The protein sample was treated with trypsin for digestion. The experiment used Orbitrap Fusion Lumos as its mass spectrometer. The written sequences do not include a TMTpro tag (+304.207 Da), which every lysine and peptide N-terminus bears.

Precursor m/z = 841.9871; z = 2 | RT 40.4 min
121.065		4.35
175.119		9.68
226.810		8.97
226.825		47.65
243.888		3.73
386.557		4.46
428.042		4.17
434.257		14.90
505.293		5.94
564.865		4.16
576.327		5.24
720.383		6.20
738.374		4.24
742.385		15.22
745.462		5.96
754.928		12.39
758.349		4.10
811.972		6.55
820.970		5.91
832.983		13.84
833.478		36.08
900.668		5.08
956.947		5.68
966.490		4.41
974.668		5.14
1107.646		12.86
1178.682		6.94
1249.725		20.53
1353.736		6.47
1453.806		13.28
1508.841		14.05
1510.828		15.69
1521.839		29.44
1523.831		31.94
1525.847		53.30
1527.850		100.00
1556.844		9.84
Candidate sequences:
- EAAGSALKGDR, confident
Formula: C59[13C]14H125N17[15N]4O23; Precursor error: -0.7 ppm; Cleavages seen: 5 of 10; Neutral mass: 1681.960 Da; Residues the ladder does not order: G4-S5, A6-D10
Peaks accounted for: 833.478 is prec-NH3^2, 1249.725 is y10, 434.257 is b1, 1508.841 is b10, 832.983 is prec-H2O^2, 1107.646 is y8, 754.928 is b10^2, 175.119 is y1, 1178.682 is y9, 720.383 is b5, 505.293 is b2, 576.327 is b3